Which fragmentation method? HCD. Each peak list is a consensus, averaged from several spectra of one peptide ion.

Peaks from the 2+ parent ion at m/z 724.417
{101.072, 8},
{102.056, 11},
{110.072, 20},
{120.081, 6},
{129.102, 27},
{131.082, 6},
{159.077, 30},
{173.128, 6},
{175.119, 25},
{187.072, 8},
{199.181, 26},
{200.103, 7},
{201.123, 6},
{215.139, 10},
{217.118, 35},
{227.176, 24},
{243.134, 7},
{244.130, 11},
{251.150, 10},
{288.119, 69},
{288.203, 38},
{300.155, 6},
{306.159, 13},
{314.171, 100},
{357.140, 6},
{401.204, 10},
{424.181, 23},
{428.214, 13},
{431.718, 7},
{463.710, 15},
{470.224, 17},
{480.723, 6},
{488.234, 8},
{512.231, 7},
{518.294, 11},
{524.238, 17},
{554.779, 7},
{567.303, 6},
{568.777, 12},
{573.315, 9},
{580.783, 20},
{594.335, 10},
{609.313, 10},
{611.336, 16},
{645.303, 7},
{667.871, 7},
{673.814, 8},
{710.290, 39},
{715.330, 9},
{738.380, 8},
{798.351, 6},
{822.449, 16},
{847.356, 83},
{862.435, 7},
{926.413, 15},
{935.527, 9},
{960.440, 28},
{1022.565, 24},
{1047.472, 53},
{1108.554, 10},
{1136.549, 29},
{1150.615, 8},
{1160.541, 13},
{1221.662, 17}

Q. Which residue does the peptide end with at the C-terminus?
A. Lysine, written K.

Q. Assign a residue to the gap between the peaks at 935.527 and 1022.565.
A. Observed difference: 87.038. Matching residue: serine (S). Residue mass: 87.032.

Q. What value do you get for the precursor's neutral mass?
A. By the relation M = (m/z − 1.00728) × 2, M is 1446.819 Da.

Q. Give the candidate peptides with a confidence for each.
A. ILAQSIEVYQRK (prob. 0.99)

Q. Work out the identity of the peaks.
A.
101.072 → Q immonium
102.056 → E immonium
129.102 → y1-H2O
199.181 → a2
227.176 → b2
567.303 → y9-NH3++
594.335 → y4
611.336 → y10++
667.871 → y11++
822.449 → y6
935.527 → y7
1022.565 → y8
1150.615 → y9
1221.662 → y10

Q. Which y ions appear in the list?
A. y4, y6, y7, y8, y9, y10 and y11.